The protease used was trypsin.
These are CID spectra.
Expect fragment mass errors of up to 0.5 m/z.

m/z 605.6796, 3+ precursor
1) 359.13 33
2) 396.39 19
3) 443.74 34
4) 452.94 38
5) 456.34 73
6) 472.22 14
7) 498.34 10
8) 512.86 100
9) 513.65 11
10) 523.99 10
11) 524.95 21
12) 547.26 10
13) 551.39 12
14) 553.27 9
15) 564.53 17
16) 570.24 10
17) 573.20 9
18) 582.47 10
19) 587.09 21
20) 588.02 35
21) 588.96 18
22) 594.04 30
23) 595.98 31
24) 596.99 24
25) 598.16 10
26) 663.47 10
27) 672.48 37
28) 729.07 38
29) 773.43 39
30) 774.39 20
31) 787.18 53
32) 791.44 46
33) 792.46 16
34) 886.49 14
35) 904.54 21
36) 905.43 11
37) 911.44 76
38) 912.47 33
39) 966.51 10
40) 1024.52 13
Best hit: EIPPQLILPDNILPDK, probability 90%
Elemental formula: C84H139N19O25 | Mass error: -1.1 ppm | Share of listed intensity explained: 70% | Cleavages seen: 5 of 15 | Neutral mass: 1814.017 Da
Ion assignments: 359.13 -> y3, 472.22 -> y4, 911.44 -> y8, 456.34 -> y8²⁺, 1024.52 -> y9, 512.86 -> y9²⁺, 787.18 -> y14²⁺, 791.44 -> b7, 396.39 -> b7²⁺, 904.54 -> b8, 452.94 -> b8²⁺, 672.48 -> b12²⁺, 729.07 -> b13²⁺, 547.26 -> b5-H2O, 773.43 -> b7-H2O, 886.49 -> b8-H2O, 443.74 -> b8-H2O²⁺, 663.47 -> b12-H2O²⁺, 792.46 -> b7 isotope, 905.43 -> b8 isotope, 912.47 -> y8 isotope